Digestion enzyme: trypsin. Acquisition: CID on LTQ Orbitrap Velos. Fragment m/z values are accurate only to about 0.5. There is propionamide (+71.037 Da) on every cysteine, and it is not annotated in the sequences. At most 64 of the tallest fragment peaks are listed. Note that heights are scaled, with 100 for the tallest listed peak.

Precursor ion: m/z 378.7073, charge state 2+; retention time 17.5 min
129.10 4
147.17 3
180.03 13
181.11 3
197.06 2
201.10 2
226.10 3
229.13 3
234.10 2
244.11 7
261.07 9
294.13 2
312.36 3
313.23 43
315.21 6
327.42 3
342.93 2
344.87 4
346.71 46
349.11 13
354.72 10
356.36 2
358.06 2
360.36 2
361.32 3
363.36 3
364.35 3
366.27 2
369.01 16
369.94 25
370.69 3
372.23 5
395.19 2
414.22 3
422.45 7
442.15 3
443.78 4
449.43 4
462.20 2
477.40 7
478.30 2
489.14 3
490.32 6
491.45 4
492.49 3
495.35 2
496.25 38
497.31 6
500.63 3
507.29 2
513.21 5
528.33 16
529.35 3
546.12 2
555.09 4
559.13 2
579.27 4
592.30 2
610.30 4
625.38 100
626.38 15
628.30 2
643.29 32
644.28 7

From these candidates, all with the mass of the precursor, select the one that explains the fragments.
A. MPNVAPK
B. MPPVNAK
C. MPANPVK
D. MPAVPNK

MPNVAPK, choice A. Ion types: b and y; matched: 12 for A, 6 for B, 8 for C and 9 for D.

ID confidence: almost certain
What each peak is: 147.17: y1 | 244.11: y2 | 528.33: y5 | 625.38: y6 | 313.23: y6++ | 229.13: b2 | 442.15: b4 | 513.21: b5 | 610.30: b6 | 129.10: y1-H2O | 496.25: b5-NH3 | 592.30: b6-H2O | 201.10: a2 | 369.94: precursor-H2O++ | 497.31: b5-NH3 isotope | 529.35: y5 isotope | 626.38: y6 isotope